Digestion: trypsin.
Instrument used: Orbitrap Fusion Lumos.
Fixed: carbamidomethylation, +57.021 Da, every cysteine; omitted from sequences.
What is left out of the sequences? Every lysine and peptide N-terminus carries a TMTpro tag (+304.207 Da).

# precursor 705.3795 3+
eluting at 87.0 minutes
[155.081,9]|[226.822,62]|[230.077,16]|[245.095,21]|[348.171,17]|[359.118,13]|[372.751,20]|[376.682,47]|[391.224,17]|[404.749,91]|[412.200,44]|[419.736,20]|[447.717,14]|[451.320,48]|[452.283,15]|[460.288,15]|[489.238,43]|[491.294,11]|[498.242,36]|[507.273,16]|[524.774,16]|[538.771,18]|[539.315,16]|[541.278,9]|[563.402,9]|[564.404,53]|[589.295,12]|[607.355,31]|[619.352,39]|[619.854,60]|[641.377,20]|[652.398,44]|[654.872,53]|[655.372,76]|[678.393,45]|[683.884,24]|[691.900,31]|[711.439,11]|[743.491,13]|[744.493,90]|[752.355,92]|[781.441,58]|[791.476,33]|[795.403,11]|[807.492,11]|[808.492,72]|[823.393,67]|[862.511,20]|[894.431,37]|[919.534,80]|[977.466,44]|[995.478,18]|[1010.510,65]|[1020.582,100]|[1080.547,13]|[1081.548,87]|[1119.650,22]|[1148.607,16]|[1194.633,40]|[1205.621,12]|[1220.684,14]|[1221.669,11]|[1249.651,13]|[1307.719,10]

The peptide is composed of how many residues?
19 residues.

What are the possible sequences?
SDMGGAATVTGALAFAITR (0.99)

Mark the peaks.
  460.288 y4
  507.273 b2
  607.355 y5
  678.393 y6
  752.355 b5
  791.476 y7
  795.403 a6
  823.393 b6
  862.511 y8
  894.431 b7
  919.534 y9
  977.466 b8-H2O
  995.478 b8
  1020.582 y10
  1119.650 y11
Probable co-eluting peptide: FSLEGGDALIPM[Oxidation]LK (3+, m/z 705.74): y1 451.320, b2 539.315, y2 564.404, b3 652.398, y3 711.439, b4 781.441, y4 808.492, b7 1010.510, b8 1081.548, b9 1194.633, b10 1307.719